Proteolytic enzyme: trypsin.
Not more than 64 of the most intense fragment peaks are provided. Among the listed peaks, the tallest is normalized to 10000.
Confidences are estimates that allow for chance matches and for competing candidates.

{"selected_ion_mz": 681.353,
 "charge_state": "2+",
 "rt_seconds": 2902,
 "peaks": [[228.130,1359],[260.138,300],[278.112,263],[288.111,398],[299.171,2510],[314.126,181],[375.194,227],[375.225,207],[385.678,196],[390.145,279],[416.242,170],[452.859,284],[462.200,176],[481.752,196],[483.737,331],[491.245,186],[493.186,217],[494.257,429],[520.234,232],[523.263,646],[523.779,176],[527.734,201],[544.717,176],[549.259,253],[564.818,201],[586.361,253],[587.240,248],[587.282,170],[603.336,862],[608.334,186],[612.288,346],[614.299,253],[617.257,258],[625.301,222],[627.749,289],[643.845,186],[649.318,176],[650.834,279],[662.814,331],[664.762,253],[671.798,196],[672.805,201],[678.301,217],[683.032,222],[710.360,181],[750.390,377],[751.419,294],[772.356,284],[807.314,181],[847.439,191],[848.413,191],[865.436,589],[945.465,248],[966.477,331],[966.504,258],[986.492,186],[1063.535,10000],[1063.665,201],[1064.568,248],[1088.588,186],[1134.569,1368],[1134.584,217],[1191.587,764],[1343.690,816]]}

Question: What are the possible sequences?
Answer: (cam)-LGAPTDFEVTVR, 0.85; none of these, 0.15

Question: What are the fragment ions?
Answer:
mz,ion
228.130,b2
299.171,b3
375.225,y3
483.737,y8^2+
493.186,TDFE internal
523.263,y9-H2O^2+
587.282,y11-H2O^2+
603.336,y5
612.288,b6
847.439,y7-H2O
848.413,y7-NH3
865.436,y7
966.477,y8
1063.535,y9
1134.584,y10
1191.587,y11

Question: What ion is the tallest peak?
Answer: Ion: y9. m/z: 1063.535. Corresponds to the last 9 residues (PTDFEVTVR), charge 1+.

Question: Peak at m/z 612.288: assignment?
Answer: The ion b6 gives the peak at m/z 612.288; it corresponds to the first 6 residues (LGAPTD), charge 1+.